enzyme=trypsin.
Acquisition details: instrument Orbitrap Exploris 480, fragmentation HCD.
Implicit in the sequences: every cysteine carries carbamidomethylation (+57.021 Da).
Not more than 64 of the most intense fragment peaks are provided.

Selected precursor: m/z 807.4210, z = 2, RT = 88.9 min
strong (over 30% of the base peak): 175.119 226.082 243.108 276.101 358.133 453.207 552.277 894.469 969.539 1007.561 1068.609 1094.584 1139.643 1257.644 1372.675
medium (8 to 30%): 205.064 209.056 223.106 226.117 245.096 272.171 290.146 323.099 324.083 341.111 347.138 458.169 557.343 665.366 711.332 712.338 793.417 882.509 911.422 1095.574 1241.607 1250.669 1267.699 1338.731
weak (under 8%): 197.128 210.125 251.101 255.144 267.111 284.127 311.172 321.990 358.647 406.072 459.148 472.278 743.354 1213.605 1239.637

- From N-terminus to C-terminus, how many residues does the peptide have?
  Residue count: 16.

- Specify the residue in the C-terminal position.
  Arginine, symbol R.

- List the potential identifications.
  GM(ox)AAQAVSPLDALTPR (prob. 0.99)

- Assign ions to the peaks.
  * 175.119 = y(1)
* 205.064 = b(2)
* 255.144 = y(2)-17
* 272.171 = y(2)
* 276.101 = b(3)
* 347.138 = b(4)
* 458.169 = b(5)-17
* 557.343 = y(5)
* 882.509 = y(8)
* 969.539 = y(9)
* 1068.609 = y(10)
* 1139.643 = y(11)
* 1241.607 = b(13)
* 1250.669 = y(12)-17
* 1267.699 = y(12)
* 1338.731 = y(13)
Likely also present: NQDYSLTQIVYDR, 2+, precursor 807.89. Ions: b(2) 243.108, y(2) 290.146, b(3) 358.133, y(3) 453.207, y(4) 552.277, y(5) 665.366, y(6) 793.417, y(7) 894.469, y(9) 1094.584, y(10) 1257.644, y(11) 1372.675